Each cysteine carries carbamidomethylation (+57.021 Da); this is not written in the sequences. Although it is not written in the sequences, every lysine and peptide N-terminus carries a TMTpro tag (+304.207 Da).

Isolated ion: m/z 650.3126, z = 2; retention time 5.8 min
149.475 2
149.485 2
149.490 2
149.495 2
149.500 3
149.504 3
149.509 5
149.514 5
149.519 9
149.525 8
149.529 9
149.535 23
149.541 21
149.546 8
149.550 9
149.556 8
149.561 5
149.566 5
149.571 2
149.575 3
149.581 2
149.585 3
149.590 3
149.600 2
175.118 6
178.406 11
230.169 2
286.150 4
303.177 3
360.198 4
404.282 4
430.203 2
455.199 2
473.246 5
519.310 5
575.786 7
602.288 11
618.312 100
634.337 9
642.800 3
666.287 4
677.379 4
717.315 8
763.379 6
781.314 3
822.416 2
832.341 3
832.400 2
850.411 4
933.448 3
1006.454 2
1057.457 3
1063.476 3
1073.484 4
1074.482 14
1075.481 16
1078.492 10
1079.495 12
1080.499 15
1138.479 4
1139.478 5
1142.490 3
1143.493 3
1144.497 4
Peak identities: 175.118 is y1, 303.177 is y2, 666.287 is y5, 781.314 is y6, 404.282 is b1, 519.310 is b2, 634.337 is b3, 763.379 is b4, 850.411 is b5, 286.150 is y2-NH3, 473.246 is y4-CH4SO, 602.288 is y5-CH4SO, 717.315 is y6-CH4SO, 832.341 is y7-CH4SO, 832.400 is b5-H2O, 933.448 is b6-CH4SO, 822.416 is a5, 618.312 is precursor-CH4SO^2
Peptide: VDDESM[+15.9949]QR (0.90)
PTMs: oxidation on M6; Elemental formula: C45[13C]7H87N13[15N]2O21S; Calculated mass: 1298.6097 Da; Precursor mass error: +0.7 ppm; Matched intensity: 39%; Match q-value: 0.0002; Protein match: Pre-mRNA-processing-splicing factor 8 (PRPF8, Q6P2Q9); Position in protein: 1232-1239; Neutral mass: 1298.611 Da; Stretches of unproven order: none

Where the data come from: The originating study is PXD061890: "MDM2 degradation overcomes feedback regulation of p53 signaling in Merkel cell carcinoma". The sample derives from Homo sapiens. Enzyme: trypsin. Note that the data were acquired on Orbitrap Fusion Lumos with HCD fragmentation.